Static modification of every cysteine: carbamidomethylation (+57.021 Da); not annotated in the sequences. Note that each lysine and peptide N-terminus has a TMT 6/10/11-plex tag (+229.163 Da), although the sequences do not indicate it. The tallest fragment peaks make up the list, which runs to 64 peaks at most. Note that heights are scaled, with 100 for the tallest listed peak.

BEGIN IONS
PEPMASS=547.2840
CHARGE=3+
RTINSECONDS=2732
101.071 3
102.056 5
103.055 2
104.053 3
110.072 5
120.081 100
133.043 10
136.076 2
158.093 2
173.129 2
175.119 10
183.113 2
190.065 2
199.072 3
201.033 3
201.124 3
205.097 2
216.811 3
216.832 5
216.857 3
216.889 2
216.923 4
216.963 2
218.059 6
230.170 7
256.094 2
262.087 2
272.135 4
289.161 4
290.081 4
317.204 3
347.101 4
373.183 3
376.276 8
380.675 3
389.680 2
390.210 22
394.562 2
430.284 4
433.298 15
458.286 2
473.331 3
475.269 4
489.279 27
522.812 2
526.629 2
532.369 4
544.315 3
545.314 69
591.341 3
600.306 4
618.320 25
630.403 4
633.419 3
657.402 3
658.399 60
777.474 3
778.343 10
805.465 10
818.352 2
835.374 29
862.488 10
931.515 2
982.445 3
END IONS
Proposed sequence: SLDLFGCEVTNR
Confidence: 99%
Mods: only the fixed ones | Precursor mass error: +3.9 ppm | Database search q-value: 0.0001 | From protein: Acidic leucine-rich nuclear phosphoprotein 32 family member B (Anp32b, Q9EST6) | Taxon: Rattus norvegicus | Precursor neutral mass: 1638.830 Da
Explained peaks:
102.056,E immonium
120.081,F immonium
133.043,C(cam) immonium
158.093,y1-17
173.129,internal VT-28
175.119,y1
183.113,internal VT-18
190.065,internal GC-28
201.124,internal VT
205.097,internal FG
218.059,internal GC
230.170,cleaved tag
262.087,internal CE-28
272.135,y2-17
289.161,y2
290.081,internal CE
317.204,b1
347.101,internal GCE
373.183,y3-17
380.675,y6-18^2+
389.680,y6^2+
390.210,y3
430.284,b2
489.279,y4
545.314,b3
600.306,y5-18
618.320,y5
630.403,a4
658.399,b4
777.474,a5
805.465,b5
818.352,y7-17
835.374,y7
862.488,b6
982.445,y8

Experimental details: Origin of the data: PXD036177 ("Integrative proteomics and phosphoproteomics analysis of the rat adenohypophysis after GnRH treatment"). The specimen is from Rattus norvegicus. Experimental condition: material: adenohypophysis; multiplexed conditions: negative control and GnRH (gonadorelin) treated. The protease used was trypsin. The peptide ions were fragmented by HCD; the mass spectrometer was Q Exactive HF.